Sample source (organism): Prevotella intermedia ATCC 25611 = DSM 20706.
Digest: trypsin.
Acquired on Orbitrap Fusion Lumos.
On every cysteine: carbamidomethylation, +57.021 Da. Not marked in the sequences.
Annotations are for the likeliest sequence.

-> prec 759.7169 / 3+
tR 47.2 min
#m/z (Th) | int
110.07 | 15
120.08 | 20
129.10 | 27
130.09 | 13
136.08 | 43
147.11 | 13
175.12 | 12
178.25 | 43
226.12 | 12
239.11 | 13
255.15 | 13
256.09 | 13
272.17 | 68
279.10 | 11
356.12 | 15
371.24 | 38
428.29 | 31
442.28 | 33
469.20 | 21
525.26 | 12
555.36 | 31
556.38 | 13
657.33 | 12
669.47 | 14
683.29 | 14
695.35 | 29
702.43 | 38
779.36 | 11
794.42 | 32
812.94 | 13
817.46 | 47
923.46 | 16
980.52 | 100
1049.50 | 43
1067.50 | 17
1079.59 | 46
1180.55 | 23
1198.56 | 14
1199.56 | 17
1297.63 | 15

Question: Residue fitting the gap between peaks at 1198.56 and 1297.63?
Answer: Observed 99.07, residue mass 99.07, matched to valine (V).

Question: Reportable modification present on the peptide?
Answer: No modifications to list.

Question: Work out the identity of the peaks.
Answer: {"175.12": "y1", "272.17": "y2", "371.24": "y3", "442.28": "y4", "555.36": "y5", "702.43": "y6", "817.46": "y7", "980.52": "y8", "1079.59": "y9", "239.11": "b2", "695.35": "b7", "794.42": "b8", "923.46": "b9", "1067.50": "b11", "1198.56": "b12", "1297.63": "b13", "255.15": "y2-17", "1049.50": "b11-18", "525.26": "b11-18^2", "1180.55": "b12-18", "779.36": "b15-18^2", "279.10": "internal YD", "110.07": "Imm-H", "120.08": "Imm-F", "136.08": "Imm-Y", "1199.56": "b12+i"}

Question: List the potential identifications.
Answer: THLTANGVEGSMVYDFLAVPR [0.99]

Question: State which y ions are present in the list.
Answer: y1, y2, y3, y4, y5, y6, y7, y8 and y9.